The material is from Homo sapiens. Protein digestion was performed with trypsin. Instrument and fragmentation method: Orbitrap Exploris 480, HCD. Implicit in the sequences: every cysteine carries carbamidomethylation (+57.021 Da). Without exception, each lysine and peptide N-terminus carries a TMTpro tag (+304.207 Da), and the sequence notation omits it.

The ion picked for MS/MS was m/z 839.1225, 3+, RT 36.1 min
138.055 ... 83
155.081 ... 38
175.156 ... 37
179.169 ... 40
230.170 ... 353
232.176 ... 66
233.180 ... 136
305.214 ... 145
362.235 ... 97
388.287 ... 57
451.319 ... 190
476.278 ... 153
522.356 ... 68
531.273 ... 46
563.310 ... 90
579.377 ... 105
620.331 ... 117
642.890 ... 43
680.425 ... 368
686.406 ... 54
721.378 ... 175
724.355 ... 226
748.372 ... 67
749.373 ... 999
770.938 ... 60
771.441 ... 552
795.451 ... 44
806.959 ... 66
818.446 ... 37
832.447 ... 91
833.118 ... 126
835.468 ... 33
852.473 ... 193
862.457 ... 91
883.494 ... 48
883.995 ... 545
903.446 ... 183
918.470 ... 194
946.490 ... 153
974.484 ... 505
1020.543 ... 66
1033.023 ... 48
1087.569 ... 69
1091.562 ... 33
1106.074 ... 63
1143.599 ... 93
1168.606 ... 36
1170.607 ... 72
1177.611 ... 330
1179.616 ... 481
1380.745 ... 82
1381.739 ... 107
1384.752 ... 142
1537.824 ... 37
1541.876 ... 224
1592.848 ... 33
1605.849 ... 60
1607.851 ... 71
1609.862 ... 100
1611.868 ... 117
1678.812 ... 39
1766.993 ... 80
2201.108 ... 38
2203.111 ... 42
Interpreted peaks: 451.319 (y1+) | 522.356 (y2+) | 579.377 (y3+) | 680.425 (y4+) | 795.451 (y5+) | 852.473 (y6+) | 642.890 (y7++) | 686.406 (y8++) | 1541.876 (y10+) | 771.441 (y10++) | 806.959 (y11++) | 835.468 (y12++) | 1766.993 (y13+) | 883.995 (y13++) | 1020.543 (y16++) | 362.235 (b1+) | 476.278 (b2+) | 563.310 (b3+) | 620.331 (b4+) | 749.373 (b5+) | 903.446 (b7+) | 974.484 (b8+) | 832.447 (b12++) | 918.470 (b14++) | 1033.023 (b17++) | 721.378 (a5+) | 946.490 (a8+) | 833.118 (prec-H2O+++) | 155.081 (int PG) | 862.457 (int P(ox)GSKGD) | 305.214 (cleaved tag)
Matches:
1. GNSGEPGAP(ox)GSKGDTGAK - 75%
Measured neutral mass: 2514.346 Da